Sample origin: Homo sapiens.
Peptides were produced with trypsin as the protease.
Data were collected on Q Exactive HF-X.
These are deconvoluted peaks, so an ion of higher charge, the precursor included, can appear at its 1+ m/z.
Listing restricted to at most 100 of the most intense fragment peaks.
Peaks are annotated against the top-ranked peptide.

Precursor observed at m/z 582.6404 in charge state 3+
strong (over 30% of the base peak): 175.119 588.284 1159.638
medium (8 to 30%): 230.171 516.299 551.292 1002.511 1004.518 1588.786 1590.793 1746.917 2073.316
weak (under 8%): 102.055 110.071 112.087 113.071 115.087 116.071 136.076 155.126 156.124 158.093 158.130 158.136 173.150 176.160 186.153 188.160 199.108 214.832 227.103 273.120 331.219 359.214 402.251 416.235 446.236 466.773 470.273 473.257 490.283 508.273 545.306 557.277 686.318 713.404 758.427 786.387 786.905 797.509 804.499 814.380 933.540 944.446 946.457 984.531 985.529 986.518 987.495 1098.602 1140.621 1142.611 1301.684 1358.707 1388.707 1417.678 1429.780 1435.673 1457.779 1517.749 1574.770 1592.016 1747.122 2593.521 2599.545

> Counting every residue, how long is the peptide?
Its length is 12 residues.

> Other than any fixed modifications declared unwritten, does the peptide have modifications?
Yes, the peptide has a TMT 6/10/11-plex tag on the N-terminus and a TMT 6/10/11-plex tag on K8.

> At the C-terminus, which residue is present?
R, arginine.

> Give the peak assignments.
175.119	y1
446.236	y4
402.251	y5(2+)
466.773	y6(2+)
359.214	b1
416.235	b2
473.257	b3
588.284	b4
814.380	b6
158.093	y1-NH3
273.120	y2-NH3
1140.621	y8-H2O
331.219	a1
786.387	a6
713.404	int(PEEK(+229.16))
102.055	E immonium
112.087	R-NH3 immonium
230.171	tag ion

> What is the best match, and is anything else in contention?
  (+229.16)-EGGDPEEK(+229.16)GVDR - very strong